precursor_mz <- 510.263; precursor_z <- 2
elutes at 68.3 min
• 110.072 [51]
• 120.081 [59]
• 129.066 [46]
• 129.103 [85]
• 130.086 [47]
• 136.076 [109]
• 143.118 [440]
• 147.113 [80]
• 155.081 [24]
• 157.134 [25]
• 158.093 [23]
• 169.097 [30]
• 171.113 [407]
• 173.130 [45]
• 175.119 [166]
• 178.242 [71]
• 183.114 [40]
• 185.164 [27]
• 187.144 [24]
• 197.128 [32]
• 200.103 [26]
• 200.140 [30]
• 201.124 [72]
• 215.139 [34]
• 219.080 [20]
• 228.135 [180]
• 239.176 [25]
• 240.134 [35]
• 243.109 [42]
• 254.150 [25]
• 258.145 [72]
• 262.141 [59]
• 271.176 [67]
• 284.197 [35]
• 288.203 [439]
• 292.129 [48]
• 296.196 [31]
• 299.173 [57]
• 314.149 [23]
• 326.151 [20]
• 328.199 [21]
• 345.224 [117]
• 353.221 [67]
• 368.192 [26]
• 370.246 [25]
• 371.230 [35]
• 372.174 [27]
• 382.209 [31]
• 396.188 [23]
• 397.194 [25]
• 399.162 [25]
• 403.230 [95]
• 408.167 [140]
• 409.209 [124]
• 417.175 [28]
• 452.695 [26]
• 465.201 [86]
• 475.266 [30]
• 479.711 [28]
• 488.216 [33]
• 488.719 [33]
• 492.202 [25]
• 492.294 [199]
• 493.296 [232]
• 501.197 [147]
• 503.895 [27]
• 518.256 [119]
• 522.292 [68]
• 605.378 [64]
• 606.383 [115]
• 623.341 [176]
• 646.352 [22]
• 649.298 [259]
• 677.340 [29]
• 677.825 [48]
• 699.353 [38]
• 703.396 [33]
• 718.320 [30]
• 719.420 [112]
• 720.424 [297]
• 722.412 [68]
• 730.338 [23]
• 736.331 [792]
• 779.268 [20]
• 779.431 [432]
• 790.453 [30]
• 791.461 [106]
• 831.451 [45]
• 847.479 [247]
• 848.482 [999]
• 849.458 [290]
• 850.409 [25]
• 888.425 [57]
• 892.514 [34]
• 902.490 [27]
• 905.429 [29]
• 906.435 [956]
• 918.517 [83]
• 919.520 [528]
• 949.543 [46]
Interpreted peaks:
906.435	y8+
736.331	y6+
143.118	a2+
288.203	y2+
171.113	b2+
649.298	y5+
175.119	y1+
518.256	y4+
403.230	y3+
258.145	int(GLS)
271.176	y2-NH3+
353.221	b4-H2O+
888.425	y8-H2O+
240.134	int(GLS-H2O)
284.197	b3+
371.230	b4+
718.320	y6-H2O+
158.093	y1-NH3+
Top candidate: IGLSMDDLR
Estimated confidence: almost certain, 99%
Mods: none
Formula: C42H74N12O15S
Monoisotopic mass: 1018.5117 Da
Explained intensity: 37%
Protein: D-xylose-binding periplasmic protein (Moth_2022, Q2RGX1)
Species: Moorella thermoacetica
Order not shown by the fragments: none
Likely co-fragmented peptide: AGLGVTIFDK, charge 2, m/z 510.79; its peaks: b2+ 129.066, y1+ 147.113, y2+ 262.141, b4+ 299.173, y3+ 409.209, y4+ 522.292, y5+ 623.341, y6+ 722.412, y7+ 779.431, y8+ 892.514, y9+ 949.543

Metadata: The sample was prepared from Moorella thermoacetica ATCC 39073. Sample details: strain: ATCC 39073. Proteins were cut into peptides with trypsin. Instrument: Orbitrap Fusion Lumos, HCD.